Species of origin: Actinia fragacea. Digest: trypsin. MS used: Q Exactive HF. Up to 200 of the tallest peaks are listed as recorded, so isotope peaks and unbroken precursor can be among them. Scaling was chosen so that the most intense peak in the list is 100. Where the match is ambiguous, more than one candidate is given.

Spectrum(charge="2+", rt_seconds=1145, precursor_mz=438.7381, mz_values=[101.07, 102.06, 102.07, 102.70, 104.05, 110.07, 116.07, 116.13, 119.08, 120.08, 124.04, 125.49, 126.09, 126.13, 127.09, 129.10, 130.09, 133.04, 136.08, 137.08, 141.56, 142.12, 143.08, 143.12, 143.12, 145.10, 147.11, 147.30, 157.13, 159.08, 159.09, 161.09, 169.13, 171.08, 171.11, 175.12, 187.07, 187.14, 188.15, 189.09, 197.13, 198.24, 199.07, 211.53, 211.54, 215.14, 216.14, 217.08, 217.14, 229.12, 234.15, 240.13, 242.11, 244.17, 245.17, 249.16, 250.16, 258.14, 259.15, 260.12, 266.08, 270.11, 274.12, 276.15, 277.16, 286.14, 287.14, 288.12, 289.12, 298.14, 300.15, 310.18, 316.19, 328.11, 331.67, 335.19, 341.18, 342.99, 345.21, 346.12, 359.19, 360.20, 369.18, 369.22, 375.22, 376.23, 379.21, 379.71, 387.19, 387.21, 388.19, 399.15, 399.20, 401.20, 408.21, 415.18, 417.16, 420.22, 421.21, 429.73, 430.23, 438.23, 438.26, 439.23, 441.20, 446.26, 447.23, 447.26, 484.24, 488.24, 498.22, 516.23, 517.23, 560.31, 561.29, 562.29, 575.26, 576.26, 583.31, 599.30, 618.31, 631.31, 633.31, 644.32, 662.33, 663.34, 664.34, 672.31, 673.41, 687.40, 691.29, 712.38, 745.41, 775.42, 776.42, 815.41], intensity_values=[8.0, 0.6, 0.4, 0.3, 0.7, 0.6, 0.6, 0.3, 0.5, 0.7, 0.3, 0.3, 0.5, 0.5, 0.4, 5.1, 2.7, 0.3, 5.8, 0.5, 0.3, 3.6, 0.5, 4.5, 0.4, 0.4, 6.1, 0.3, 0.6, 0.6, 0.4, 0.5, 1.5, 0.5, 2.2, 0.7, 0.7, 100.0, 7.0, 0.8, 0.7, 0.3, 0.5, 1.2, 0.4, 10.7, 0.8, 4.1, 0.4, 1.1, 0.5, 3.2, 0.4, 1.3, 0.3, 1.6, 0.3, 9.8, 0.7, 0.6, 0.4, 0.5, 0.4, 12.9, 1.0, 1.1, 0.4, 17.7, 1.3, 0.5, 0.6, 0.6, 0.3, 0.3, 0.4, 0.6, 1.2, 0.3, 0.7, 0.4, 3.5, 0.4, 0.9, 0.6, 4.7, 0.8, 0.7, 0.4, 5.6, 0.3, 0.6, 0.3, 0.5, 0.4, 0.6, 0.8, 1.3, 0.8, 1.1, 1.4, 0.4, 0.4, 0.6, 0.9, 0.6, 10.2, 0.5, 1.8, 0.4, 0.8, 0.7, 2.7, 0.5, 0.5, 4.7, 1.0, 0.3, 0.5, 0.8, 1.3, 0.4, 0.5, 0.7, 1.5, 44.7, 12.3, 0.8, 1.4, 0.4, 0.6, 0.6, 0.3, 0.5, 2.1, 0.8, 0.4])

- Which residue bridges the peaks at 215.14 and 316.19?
  Here the gap is 101.05, a match for threonine (T) with its residue mass of 101.05.

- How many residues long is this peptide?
  It contains 8 residues.

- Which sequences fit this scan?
  TITDAVEK
Conf.: firm

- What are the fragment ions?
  {"102.06": "immonium E", "129.10": "y1-H2O", "130.09": "y1-NH3", "143.12": "AV-CO internal", "147.11": "y1", "159.08": "DA-CO internal", "171.11": "AV internal", "187.07": "DA internal", "187.14": "a2", "188.15": "a2+i", "189.09": "TD-CO internal", "197.13": "b2-H2O", "199.07": "TD-H2O internal", "215.14": "b2", "216.14": "b2+i", "217.08": "TD internal", "229.12": "VE internal", "258.14": "y2-H2O", "259.15": "y2-H2O+i", "270.11": "TDA-H2O internal", "276.15": "y2", "277.16": "y2+i", "286.14": "DAV internal", "287.14": "DAV internal+i", "288.12": "TDA internal", "289.12": "TDA internal+i", "300.15": "AVE internal", "316.19": "b3", "331.67": "y6^2", "375.22": "y3", "376.23": "y3+i", "379.21": "y7-H2O^2", "379.71": "y7-H2O^2+i", "387.19": "TDAV internal", "388.19": "TDAV internal+i", "401.20": "ITDA internal", "415.18": "DAVE internal", "429.73": "precursor-H2O^2", "430.23": "precursor-H2O^2+i", "446.26": "y4", "447.26": "y4+i", "484.24": "b5-H2O", "561.29": "y5", "562.29": "y5+i", "583.31": "b6-H2O", "644.32": "y6-H2O", "662.33": "y6", "663.34": "y6+i", "664.34": "y6+2i", "775.42": "y7", "776.42": "y7+i"}

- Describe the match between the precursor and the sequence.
  Expected m/z 438.7373; deviation +1.9 ppm.

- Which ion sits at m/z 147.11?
  m/z 147.11 represents y1, namely the last residue (K), charge 1+.

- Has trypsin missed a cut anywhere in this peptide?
  None.

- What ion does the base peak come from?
  Peak m/z 187.14 -> a2: the first 2 residues (TI), charge 1+, minus CO.